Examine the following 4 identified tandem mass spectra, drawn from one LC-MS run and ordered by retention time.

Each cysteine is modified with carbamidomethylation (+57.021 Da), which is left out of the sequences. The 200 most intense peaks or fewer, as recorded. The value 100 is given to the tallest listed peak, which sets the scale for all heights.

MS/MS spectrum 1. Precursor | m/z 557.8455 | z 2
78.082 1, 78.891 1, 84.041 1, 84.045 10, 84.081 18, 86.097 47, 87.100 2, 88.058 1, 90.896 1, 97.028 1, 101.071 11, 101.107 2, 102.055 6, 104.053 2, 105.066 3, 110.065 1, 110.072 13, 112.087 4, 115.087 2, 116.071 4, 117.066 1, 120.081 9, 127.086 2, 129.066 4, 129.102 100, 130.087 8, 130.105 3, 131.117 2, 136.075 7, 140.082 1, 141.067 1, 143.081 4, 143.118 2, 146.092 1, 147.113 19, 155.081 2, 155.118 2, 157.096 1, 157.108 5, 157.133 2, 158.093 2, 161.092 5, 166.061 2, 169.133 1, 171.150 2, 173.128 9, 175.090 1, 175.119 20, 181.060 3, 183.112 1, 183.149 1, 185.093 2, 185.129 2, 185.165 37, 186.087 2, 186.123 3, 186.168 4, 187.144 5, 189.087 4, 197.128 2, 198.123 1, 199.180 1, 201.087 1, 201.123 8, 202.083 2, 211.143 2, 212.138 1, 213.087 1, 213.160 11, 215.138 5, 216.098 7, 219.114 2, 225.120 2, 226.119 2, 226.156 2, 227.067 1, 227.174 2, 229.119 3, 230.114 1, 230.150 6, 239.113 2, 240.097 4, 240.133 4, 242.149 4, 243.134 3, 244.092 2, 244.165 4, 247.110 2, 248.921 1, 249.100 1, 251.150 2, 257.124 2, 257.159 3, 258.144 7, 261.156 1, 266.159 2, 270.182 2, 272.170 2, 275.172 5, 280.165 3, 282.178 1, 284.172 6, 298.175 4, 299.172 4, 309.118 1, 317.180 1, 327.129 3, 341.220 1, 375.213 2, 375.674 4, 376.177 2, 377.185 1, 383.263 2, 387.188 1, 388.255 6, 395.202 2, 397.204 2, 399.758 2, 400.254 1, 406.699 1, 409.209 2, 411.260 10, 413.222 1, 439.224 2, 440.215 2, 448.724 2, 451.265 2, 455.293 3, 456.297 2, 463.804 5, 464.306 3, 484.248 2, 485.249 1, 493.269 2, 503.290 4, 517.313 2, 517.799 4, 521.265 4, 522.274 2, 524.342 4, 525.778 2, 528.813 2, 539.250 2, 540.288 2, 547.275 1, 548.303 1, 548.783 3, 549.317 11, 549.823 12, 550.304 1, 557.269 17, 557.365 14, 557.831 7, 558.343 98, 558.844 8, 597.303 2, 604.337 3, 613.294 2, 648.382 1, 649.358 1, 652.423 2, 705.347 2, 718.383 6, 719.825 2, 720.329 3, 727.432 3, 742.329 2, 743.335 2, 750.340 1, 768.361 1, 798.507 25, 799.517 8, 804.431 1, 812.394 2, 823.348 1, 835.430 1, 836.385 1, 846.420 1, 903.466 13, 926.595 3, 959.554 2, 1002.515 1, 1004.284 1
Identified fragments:
147.113,y1 +K
275.172,y2 +Q
388.255,y3 +I
798.507,y7
399.758,y7++
926.595,y8 +K
463.804,y8++
189.087,b2 +ST
317.180,b3 +K
727.432,b7
129.102,y1-H2O
130.087,y1-NH3
257.159,y2-H2O
258.144,y2-NH3
455.293,y8-NH3++
299.172,b3-H2O
397.204,b4-NH3
161.092,a2
280.165,int. PSL-H2O
298.175,int. PSL
411.260,int. PSLL
524.342,int. PSLLI
84.045,Imm-Q-NH3
84.081,Imm-K-NH3
86.097,Imm-L/I
101.071,Imm-Q
101.107,Imm-K
87.100,Imm-L/I 13C
130.105,y1-H2O 13C
464.306,y8++ 13C
799.517,y7 13C
Proposed peptides:
  STKPSLLIQK, almost certain, 98%

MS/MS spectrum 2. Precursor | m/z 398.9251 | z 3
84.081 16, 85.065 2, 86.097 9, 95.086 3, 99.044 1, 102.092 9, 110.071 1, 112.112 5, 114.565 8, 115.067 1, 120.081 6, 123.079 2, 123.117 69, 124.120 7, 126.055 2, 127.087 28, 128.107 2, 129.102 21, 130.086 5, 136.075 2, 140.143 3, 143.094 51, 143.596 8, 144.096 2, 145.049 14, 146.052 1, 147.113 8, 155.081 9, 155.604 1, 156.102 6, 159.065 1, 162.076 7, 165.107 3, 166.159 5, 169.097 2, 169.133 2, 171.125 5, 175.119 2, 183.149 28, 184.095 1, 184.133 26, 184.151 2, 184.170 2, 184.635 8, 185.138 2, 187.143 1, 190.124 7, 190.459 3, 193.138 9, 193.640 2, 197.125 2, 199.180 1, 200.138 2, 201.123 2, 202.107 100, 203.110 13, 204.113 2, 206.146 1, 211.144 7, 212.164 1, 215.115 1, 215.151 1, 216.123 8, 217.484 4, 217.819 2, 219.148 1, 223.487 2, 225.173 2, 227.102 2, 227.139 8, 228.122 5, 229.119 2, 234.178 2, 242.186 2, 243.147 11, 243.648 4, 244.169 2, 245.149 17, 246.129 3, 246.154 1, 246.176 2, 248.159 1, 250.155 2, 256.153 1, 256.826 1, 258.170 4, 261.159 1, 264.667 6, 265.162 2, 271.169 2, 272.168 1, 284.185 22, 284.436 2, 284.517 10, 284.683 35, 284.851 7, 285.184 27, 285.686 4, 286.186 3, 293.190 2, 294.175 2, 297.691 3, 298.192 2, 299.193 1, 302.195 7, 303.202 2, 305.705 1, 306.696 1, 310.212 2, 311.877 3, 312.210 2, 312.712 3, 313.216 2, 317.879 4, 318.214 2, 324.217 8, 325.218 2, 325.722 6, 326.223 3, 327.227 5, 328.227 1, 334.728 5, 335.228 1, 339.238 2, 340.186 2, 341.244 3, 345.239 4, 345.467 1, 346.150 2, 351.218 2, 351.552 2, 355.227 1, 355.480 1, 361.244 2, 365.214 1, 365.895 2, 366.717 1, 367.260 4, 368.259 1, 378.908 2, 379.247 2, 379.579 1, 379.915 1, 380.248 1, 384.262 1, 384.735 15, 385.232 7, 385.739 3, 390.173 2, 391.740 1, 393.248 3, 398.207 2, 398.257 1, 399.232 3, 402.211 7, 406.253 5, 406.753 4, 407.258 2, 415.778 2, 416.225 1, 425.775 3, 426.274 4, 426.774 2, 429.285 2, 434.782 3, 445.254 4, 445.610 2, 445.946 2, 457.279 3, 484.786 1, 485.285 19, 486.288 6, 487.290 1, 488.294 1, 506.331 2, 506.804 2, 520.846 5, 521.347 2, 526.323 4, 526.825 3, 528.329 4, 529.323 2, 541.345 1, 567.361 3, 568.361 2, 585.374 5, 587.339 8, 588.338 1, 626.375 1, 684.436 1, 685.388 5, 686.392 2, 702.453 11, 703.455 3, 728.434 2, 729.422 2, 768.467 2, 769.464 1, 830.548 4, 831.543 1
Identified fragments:
147.113,y1 +K
393.248,y3 +FV
506.331,y4 +L
702.453,y6 +PV
830.548,y7 +K
415.778,y7++
520.846,y9++ +PL
379.915,y10+++ +P
155.081,b2 +GP
365.214,b4 +PL
129.102,y1-H2O
130.086,y1-NH3
127.087,a2
84.081,Imm-K-NH3
86.097,Imm-L/I
120.081,Imm-F
380.248,y10+++ 13C
521.347,y9++ 13C
703.455,y6 13C
831.543,y7 13C
Proposed peptides:
  GPPLKPVLFVK, highly likely, 90%

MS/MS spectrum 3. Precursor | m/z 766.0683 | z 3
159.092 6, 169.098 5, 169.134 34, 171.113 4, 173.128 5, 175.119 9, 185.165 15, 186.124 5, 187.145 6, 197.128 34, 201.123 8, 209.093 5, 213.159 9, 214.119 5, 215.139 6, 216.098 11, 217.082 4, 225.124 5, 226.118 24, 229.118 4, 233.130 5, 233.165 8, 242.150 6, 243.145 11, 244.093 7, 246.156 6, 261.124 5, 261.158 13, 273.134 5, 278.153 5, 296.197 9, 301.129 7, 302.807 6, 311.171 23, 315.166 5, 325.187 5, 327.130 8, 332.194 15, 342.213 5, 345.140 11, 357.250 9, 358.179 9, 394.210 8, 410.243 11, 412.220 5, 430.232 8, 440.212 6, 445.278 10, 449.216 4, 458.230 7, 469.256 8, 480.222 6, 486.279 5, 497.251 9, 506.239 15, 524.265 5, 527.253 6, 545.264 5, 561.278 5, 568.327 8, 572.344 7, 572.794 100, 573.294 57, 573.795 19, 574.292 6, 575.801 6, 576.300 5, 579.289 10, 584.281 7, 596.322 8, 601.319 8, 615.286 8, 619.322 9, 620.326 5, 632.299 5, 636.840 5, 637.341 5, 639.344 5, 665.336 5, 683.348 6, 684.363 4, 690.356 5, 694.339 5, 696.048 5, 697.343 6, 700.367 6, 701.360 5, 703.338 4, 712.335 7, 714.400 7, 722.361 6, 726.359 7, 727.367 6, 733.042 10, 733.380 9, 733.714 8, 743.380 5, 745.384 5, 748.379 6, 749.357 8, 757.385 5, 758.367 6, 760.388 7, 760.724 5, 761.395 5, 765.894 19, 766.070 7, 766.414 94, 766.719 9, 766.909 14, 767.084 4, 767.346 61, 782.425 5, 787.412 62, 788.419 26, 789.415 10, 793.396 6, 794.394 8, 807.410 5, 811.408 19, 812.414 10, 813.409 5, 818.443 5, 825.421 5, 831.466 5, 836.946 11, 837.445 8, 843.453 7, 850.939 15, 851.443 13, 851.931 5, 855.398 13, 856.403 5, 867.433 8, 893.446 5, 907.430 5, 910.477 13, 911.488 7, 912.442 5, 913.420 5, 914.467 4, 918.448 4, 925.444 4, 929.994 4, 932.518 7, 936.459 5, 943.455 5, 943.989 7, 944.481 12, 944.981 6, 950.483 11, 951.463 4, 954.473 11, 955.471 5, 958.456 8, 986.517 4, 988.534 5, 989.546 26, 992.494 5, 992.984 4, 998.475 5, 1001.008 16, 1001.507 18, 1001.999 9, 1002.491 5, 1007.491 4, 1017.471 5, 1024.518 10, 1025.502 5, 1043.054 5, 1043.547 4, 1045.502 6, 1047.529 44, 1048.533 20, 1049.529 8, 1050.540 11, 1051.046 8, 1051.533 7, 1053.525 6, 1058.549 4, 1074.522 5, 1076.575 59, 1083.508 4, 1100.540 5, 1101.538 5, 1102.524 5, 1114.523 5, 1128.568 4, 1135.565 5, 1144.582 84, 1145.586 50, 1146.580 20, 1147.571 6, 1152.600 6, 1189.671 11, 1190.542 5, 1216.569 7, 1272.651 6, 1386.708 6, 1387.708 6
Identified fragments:
278.153,y2 +MK
449.216,y4 +GN
506.239,y5 +G
619.322,y6 +L
690.356,y7 +A
787.412,y8 +P
394.210,y8++
950.483,y9 +Y
1047.529,y10 +P
524.265,y10++
1144.582,y11 +P
572.794,y11++
636.840,y12++ +K
1386.708,y13 +N
850.939,y16++ +SQV
943.989,y17++ +W
1001.008,y18++ +N
1050.540,y19++ +V
733.042,y20+++ +P
197.128,b2 +VP
296.197,b3 +V
410.243,b4 +N
596.322,b5 +W
683.348,b6 +S
811.408,b7 +Q
910.477,b8 +V
1024.518,b9 +N
1152.600,b10 +K
261.124,y2-NH3
992.494,y18-NH3++
579.289,b5-NH3
665.336,b6-H2O
793.396,b7-H2O
794.394,b7-NH3
893.446,b8-NH3
1007.491,b9-NH3
944.481,b18-NH3++
169.134,a2
568.327,a5
760.388,precursor-NH3+++
766.070,precursor+++
169.098,int. PA
171.113,int. LG
186.124,int. VN-CO
214.119,int. VN
216.098,int. SQ
242.150,int. ALG
243.145,int. NK
273.134,int. NW-CO
301.129,int. NW
311.171,int. PVN
315.166,int. SQV
342.213,int. VNK
358.179,int. PPY
497.251,int. PVNW
584.281,int. PVNWS
159.092,Imm-W
573.294,y11++ 13C
573.795,y11++ 13C2
574.292,y11++ 13C3
620.326,y6 13C
637.341,y12++ 13C
733.380,y20+++ 13C
733.714,y20+++ 13C2
760.724,precursor-NH3+++ 13C
788.419,y8 13C
789.415,y8 13C2
812.414,b7 13C
851.443,y16++ 13C
911.488,b8 13C
944.981,b18-NH3++ 13C
1001.507,y18++ 13C
1048.533,y10 13C
1049.529,y10 13C2
1051.046,y19++ 13C
1145.586,y11 13C
1146.580,y11 13C2
1387.708,y13 13C
Proposed peptides:
  VPVNWSQVNKPPYPALGGNMK, almost certain, 98%
Probably mixed in: ENVHVFEVEGNSDELDEPIK/3 at m/z 767.03, with b2 244.093, y3 357.250, b4 480.222, y5 601.319, y6 714.400, b6 726.359, b7 855.398, b8 954.473, y9 1045.502, b9 1083.508, y11 1216.569

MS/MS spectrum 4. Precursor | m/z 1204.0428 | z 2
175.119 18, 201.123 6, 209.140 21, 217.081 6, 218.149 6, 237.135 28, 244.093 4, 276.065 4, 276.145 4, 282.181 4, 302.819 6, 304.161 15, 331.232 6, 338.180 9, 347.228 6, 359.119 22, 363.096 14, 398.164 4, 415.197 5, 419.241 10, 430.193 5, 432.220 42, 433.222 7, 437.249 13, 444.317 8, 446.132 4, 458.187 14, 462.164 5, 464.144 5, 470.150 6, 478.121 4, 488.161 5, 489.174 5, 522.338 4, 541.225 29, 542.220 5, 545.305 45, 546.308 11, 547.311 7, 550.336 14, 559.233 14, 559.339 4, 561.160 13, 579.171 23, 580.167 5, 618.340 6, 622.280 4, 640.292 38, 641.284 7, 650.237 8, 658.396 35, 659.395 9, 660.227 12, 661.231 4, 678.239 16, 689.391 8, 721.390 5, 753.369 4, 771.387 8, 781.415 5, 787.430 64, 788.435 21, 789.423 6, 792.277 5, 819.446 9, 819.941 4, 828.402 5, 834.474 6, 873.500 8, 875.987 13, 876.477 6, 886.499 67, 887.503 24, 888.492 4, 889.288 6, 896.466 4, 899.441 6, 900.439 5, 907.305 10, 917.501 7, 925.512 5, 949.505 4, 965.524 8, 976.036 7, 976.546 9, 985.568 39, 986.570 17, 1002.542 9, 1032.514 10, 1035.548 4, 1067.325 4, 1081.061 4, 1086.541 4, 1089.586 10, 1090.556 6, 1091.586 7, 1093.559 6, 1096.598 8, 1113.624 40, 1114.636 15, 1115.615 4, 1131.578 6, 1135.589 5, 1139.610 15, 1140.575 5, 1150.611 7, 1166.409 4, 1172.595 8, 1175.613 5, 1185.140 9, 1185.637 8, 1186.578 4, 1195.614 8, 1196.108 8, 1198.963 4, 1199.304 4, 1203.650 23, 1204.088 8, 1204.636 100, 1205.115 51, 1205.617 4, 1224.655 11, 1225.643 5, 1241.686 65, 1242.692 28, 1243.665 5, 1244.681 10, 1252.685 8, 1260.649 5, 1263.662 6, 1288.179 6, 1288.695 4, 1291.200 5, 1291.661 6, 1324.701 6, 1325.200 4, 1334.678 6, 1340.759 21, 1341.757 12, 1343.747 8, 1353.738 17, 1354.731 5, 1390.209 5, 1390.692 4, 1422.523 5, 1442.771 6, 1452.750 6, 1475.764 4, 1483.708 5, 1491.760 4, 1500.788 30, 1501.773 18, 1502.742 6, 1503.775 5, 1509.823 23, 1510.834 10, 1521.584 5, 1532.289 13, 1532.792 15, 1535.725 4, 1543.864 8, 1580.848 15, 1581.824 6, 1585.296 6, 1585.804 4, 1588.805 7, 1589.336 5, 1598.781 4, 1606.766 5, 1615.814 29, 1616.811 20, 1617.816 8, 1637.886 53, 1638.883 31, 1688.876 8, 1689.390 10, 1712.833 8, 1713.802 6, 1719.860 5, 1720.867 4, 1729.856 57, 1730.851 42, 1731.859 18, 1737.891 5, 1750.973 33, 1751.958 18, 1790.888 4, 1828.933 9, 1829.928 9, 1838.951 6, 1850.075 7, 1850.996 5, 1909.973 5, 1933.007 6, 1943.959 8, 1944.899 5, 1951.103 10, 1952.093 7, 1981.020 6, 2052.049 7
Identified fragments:
175.119,y1 +R
304.161,y2 +E
432.220,y3 +Q
545.305,y4 +L
658.396,y5 +L
787.430,y6 +E
886.499,y7 +V
985.568,y8 +V
1113.624,y9 +Q
1241.686,y10 +Q
1340.759,y11 +V
1500.788,y12 +C
1615.814,y13 +D
1729.856,y14 +N
1828.933,y15 +V
1943.959,y16 +D
217.081,b2 +TD
464.144,b4 +SC
579.171,b5 +D
678.239,b6 +V
792.277,b7 +N
907.305,b8 +D
1166.409,b10 +CV
1422.523,b12 +QQ
1521.584,b13 +V
415.197,y3-NH3
1096.598,y9-NH3
1224.655,y10-NH3
1598.781,y13-NH3
1712.833,y14-NH3
446.132,b4-H2O
561.160,b5-H2O
660.227,b6-H2O
276.065,int. CD
363.096,int. DSC
462.164,int. SCDV
478.121,int. DSCD
489.174,int. CDVN
433.222,y3 13C
546.308,y4 13C
659.395,y5 13C
661.231,b6-H2O 13C
788.435,y6 13C
887.503,y7 13C
986.570,y8 13C
1114.636,y9 13C
1242.692,y10 13C
1341.757,y11 13C
1616.811,y13 13C
1617.816,y13 13C2
1730.851,y14 13C
1731.859,y14 13C2
1829.928,y15 13C
Proposed peptides:
  TDSCDVNDCVQQVVELLQER, almost certain, 99%
Probably mixed in: DDQVTVIGAGVTLHEALAAAESLK/2 at m/z 1204.64, with y3 347.228, b3 359.119, b4 458.187, y5 547.311, b5 559.233, b7 771.387, y9 873.500, b9 899.441, y10 1002.542, y11 1139.610, y12 1252.685, y13 1353.738, y15 1509.823, y17 1637.886, y18 1750.973, b20 1933.007

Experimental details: The sample was prepared from Mus musculus. Digestion of the proteins employed trypsin. Fragmentation | HCD.